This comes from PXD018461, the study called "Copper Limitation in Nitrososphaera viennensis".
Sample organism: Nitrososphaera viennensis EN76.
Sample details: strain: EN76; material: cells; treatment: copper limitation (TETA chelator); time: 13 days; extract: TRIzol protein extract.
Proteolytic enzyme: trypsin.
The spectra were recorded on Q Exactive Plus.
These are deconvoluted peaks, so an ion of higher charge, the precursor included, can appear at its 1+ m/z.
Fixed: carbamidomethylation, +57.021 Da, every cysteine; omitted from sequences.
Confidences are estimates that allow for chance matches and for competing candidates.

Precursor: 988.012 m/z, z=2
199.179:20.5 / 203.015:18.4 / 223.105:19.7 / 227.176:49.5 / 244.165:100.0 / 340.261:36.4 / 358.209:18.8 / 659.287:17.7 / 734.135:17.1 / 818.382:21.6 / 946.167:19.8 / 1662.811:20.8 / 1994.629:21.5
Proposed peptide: ILIMSNTEKDGQSSINPK
Estimated confidence: possible
Measured neutral mass: 1974.009 Da
Fragment assignments: a2 at 199.179, b2 at 227.176, y2 at 244.165, b3 at 340.261, y3 at 358.209, y15^2 at 818.382